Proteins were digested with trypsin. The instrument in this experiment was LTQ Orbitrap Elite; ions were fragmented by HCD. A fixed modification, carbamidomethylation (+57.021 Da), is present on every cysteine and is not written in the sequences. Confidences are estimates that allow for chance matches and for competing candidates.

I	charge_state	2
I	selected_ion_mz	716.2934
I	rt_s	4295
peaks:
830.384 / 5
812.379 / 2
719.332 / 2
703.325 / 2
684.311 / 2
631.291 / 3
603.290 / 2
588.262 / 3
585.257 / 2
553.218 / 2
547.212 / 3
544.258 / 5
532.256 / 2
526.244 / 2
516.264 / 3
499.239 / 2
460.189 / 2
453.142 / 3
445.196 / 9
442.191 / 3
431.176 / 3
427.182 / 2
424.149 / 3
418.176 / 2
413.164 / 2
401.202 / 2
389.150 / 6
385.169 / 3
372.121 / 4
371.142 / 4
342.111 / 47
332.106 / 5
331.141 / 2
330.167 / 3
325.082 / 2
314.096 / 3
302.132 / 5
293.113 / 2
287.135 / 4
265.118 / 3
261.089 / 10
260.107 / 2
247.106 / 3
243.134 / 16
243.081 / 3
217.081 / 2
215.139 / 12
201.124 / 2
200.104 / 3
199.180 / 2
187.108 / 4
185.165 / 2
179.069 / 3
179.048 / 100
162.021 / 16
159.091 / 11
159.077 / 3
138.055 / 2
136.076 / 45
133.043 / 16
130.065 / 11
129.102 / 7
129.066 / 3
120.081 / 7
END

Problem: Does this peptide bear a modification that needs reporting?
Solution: No, there is none to report.

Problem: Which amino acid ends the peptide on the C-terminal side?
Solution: Cysteine, symbol C.

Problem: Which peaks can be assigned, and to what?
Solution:
y1	179.048
y2	342.111
b2	243.134
b3	330.167
b4	445.196
b5	544.258
b6	631.291
b8	830.384
y3-H2O	453.142
b4-H2O	427.182
b5-H2O	526.244
b7-H2O	684.311
b8-H2O	812.379
a2	215.139
a5	516.264
int. SA	159.077
int. VS	187.108
int. AQ	200.104
int. ES	217.081
int. ME-H2O	243.081
int. QM	260.107
int. ME	261.089
int. EY-CO	265.118
int. SAQ	287.135
int. EY	293.113
int. SDV	302.132
int. ESD-H2O	314.096
int. AQM	331.141
int. ESD	332.106
int. QME	389.150
int. SAQM	418.176
int. ESDV	431.176
int. AQME	460.189
imm. C(cam)	133.043
imm. Y	136.076

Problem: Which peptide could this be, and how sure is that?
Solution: LESDVSAQMEYC
Chance of being right: 99%

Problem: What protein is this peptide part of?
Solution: Fibrinogen beta chain (FGB, P02675), residues 212 to 223.